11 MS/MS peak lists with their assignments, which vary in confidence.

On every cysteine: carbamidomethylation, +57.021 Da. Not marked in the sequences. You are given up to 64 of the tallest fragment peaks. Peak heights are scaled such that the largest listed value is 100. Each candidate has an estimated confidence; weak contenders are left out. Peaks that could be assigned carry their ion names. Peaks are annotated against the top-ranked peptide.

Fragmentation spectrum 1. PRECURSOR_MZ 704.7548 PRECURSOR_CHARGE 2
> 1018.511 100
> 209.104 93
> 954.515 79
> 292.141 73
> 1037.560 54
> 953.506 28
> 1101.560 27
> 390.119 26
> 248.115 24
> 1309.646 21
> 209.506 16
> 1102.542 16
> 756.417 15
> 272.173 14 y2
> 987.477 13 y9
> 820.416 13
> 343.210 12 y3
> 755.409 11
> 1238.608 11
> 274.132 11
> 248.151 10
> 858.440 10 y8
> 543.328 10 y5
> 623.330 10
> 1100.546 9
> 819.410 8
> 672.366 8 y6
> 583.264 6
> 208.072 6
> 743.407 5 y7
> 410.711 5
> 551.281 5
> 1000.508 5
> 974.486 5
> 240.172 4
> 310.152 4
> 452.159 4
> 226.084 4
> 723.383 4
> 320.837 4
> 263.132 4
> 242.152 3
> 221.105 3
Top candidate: S(+79.97)SS(+79.97)EDAESLAPR
Est. probability: 55%
Could also be: S(+79.97)S(+79.97)SEDAESLAPR (25%); SS(+79.97)S(+79.97)EDAESLAPR (10%)
Too few site-determining ions to place the modification firmly.
Protein's organism: Homo sapiens

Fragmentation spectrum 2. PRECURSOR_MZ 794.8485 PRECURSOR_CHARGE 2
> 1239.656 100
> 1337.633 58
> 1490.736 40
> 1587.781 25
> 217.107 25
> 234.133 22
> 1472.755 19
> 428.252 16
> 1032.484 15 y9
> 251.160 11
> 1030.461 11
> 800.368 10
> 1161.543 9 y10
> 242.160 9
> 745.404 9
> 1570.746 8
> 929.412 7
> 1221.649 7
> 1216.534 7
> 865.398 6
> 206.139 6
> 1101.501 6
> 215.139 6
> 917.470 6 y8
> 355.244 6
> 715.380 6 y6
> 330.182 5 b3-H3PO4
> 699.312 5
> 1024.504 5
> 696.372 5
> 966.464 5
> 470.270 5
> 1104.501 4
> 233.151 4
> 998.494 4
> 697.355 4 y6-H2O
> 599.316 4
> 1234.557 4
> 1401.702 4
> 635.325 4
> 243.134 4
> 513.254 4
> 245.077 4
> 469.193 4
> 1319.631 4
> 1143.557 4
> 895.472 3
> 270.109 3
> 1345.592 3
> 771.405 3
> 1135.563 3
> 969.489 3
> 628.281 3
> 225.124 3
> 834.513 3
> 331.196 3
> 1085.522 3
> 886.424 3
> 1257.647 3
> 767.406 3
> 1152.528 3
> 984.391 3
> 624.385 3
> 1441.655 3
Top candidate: S(+79.97)FLEDTTPARDEK
Est. probability: 90%
Modifications: phosphorylation on S1 | Chemical formula: C64H102N17O28P | Theoretical neutral mass: 1587.6818 Da | Precursor mass error: +0.4 ppm | Explained intensity: 8% | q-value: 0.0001 | Protein's organism: Homo sapiens

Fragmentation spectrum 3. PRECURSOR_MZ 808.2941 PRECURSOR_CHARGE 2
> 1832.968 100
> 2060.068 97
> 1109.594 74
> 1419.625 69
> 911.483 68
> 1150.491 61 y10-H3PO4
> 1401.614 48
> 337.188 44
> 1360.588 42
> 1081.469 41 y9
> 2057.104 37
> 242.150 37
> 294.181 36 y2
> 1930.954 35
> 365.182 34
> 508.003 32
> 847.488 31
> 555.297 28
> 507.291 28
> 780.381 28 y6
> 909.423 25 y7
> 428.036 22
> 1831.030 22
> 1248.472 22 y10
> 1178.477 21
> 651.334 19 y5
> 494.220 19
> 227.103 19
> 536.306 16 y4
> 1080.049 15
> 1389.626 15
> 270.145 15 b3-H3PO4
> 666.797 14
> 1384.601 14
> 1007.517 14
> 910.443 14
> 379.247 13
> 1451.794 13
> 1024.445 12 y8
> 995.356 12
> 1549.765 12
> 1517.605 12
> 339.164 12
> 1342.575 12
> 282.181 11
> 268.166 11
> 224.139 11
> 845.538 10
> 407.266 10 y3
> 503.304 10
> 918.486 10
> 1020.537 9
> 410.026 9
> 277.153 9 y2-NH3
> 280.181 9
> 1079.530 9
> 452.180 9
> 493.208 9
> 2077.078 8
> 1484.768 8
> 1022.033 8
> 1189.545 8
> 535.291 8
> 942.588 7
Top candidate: S(+79.97)SLS(+79.97)GDEEDELFK
Est. probability: 75%
Could also be: SS(+79.97)LS(+79.97)GDEEDELFK (25%)
Too few site-determining ions to place the modification firmly.
Protein's organism: Homo sapiens

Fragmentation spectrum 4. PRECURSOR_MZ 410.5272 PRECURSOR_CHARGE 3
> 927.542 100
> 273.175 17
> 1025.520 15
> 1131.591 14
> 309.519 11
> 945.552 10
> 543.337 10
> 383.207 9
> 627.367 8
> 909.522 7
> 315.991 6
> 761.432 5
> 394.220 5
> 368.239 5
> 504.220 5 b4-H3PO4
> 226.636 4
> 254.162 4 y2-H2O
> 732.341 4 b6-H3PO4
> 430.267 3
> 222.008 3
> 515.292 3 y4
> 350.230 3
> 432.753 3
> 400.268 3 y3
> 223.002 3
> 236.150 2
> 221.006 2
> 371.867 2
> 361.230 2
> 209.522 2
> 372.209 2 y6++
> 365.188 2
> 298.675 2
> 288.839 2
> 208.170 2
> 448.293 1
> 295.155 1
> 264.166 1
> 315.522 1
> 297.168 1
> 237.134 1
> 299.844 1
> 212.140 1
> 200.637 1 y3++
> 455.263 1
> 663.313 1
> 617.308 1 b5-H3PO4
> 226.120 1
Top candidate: S(+79.97)YRDLDKPR
Est. probability: 90%
Modifications: phosphorylation on S1 | Chemical formula: C49H81N16O19P | Theoretical neutral mass: 1228.5602 Da | Precursor mass error: -0.3 ppm | Explained intensity: 7% | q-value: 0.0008 | Protein's organism: Homo sapiens

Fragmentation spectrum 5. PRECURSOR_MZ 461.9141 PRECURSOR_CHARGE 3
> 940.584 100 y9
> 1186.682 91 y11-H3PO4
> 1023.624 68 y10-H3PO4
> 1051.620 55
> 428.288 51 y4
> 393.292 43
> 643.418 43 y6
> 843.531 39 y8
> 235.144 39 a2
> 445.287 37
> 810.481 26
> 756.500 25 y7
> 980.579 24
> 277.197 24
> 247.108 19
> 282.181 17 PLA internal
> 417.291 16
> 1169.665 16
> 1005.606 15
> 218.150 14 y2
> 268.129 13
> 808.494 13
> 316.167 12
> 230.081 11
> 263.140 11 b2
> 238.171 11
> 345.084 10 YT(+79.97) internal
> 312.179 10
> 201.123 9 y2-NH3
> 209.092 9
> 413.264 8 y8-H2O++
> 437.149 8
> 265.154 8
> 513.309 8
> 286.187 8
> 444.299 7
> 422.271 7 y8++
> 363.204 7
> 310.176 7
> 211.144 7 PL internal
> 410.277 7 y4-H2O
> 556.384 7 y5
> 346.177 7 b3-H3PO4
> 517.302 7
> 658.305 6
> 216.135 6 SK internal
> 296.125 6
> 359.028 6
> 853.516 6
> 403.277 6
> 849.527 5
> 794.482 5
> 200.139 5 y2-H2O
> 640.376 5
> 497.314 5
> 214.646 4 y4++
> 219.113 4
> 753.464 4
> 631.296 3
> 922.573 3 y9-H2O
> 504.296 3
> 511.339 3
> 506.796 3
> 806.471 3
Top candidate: VYT(+79.97)PSISKPLAK
Est. probability: 99%
Modifications: phosphorylation on T3 | Chemical formula: C61H103N14O20P | Theoretical neutral mass: 1382.7211 Da | Precursor mass error: -0.4 ppm | Explained intensity: 54% | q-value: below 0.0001 | Protein's organism: Homo sapiens

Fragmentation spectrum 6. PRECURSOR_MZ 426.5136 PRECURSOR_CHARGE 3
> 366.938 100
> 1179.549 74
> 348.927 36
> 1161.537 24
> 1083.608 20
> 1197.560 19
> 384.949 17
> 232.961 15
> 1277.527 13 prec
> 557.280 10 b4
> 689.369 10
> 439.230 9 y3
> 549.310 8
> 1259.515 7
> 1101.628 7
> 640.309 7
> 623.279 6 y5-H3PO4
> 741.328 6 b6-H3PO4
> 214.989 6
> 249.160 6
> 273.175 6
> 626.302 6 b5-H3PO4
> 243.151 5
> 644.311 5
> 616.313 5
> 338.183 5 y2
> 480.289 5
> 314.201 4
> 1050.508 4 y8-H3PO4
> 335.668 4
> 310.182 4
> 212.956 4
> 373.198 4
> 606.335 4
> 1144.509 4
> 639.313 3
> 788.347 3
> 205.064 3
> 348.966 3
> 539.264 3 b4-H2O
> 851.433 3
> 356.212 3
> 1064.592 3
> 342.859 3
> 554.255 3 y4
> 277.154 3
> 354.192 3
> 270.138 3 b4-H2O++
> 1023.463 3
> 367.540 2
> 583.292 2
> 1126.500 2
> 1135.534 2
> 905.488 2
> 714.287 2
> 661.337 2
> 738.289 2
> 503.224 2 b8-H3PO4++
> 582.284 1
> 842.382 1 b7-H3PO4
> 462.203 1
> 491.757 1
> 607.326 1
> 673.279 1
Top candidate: ERRDS(+79.97)DTYR
Est. probability: 90%
Modifications: phosphorylation on S5 | Chemical formula: C47H77N18O22P | Theoretical neutral mass: 1276.5197 Da | Precursor mass error: -0.6 ppm | Explained intensity: 13% | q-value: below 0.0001 | Protein's organism: Homo sapiens

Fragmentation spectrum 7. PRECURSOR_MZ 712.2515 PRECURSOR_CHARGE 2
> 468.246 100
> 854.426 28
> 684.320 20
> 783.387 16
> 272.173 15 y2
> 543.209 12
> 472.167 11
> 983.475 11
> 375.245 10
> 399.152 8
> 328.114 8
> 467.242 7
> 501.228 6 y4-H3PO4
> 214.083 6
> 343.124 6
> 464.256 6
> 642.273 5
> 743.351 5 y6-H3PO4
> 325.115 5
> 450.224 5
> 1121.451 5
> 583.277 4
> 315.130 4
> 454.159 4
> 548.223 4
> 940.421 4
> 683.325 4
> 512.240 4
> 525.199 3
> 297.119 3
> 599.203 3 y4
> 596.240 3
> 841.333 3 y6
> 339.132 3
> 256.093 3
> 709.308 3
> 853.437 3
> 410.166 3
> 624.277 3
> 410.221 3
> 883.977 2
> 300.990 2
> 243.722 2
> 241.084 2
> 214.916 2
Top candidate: ADTS(+79.97)QEICS(+79.97)PR
Est. probability: 45%
Could also be: ADT(+79.97)SQEICS(+79.97)PR (45%)
Too few site-determining ions to place the modification firmly.
Protein's organism: Homo sapiens

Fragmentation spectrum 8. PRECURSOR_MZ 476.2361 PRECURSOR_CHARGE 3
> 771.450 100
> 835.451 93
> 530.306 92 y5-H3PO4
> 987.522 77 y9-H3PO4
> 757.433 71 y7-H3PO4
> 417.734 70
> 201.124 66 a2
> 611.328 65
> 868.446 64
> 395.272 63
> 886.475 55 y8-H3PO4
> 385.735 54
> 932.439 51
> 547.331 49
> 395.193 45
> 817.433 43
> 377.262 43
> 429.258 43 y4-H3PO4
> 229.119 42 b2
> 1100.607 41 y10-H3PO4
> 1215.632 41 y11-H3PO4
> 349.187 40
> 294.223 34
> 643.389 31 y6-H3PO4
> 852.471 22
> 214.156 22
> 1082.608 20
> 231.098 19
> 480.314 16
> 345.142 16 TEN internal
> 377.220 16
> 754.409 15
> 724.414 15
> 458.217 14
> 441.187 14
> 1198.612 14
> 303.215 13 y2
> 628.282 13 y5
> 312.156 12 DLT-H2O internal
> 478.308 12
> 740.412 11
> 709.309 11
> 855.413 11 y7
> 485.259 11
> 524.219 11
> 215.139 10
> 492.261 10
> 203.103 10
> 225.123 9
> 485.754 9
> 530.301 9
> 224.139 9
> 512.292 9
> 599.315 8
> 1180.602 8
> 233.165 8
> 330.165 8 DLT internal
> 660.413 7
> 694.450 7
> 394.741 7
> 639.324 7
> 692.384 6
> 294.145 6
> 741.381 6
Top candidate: LDLTENLTGS(+79.97)KR
Est. probability: 98%
Modifications: phosphorylation on S10 | Chemical formula: C56H100N17O24P | Theoretical neutral mass: 1425.6865 Da | Precursor mass error: -0.0 ppm | Explained intensity: 34% | Protein's organism: Homo sapiens

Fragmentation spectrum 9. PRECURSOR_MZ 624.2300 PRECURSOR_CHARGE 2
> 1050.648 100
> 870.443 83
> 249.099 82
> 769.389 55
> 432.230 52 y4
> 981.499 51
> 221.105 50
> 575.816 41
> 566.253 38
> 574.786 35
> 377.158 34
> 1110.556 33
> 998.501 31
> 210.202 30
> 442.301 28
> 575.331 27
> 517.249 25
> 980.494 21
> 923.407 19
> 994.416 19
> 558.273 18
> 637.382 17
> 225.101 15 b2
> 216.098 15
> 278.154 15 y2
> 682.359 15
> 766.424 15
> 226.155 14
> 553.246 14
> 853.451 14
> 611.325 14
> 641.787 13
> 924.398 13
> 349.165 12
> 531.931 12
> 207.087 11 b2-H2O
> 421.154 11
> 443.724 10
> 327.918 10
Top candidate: HSLS(+79.97)GSS(+79.97)PGMK
Est. probability: 30%
Could also be: HS(+79.97)LSGSS(+79.97)PGMK (25%); HS(+79.97)LS(+79.97)GSSPGMK (15%); HSLS(+79.97)GS(+79.97)SPGMK (5%); none of these (25%)
Too few site-determining ions to place the modification firmly.

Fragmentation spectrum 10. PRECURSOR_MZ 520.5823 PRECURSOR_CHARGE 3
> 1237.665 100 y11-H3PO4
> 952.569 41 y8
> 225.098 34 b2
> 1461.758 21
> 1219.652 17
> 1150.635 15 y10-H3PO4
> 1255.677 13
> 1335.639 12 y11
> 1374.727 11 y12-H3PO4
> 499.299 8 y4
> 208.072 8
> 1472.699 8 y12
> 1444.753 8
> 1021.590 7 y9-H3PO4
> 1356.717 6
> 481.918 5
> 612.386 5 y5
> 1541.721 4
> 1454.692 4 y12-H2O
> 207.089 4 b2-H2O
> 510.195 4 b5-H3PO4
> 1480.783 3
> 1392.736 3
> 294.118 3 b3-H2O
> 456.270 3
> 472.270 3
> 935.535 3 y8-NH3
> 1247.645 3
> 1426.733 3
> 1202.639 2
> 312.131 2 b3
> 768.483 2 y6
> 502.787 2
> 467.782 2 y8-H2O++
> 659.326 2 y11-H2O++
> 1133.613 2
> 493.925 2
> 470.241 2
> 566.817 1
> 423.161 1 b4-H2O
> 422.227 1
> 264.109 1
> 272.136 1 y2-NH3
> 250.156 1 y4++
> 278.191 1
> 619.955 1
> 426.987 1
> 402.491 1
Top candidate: SHSES(+79.97)PSRLPINR
Est. probability: 95%
Modifications: phosphorylation on S5 | Chemical formula: C61H103N22O24P | Theoretical neutral mass: 1558.7253 Da | Precursor mass error: -0.2 ppm | Explained intensity: 70% | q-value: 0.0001 | Protein's organism: Homo sapiens

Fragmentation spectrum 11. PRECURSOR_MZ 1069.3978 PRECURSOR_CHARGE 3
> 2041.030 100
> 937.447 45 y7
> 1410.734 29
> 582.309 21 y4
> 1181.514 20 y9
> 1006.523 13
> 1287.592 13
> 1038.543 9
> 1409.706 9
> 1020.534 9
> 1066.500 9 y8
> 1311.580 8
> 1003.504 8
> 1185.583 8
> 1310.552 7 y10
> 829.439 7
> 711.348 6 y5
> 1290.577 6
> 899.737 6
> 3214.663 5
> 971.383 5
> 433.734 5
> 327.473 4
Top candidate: VT(+79.97)DKDCNES(+79.97)TDNDELEDEPEEPFYR
Est. probability: 35%
Could also be: VTDKDCNES(+79.97)T(+79.97)DNDELEDEPEEPFYR (30%); VT(+79.97)DKDCNEST(+79.97)DNDELEDEPEEPFYR (20%)
Too few site-determining ions to place the modification firmly.
Protein's organism: Homo sapiens

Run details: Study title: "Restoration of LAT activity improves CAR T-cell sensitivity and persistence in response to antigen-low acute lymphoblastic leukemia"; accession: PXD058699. Sample from Homo sapiens. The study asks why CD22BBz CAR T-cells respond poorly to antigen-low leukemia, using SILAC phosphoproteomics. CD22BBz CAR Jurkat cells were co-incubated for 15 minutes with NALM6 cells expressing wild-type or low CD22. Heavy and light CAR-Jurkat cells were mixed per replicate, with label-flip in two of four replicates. Digestion enzyme: trypsin. Data acquired on Q Exactive HF-X. The peak lists were processed by MaxQuant, which moves fragments of known charge to their 1+ m/z.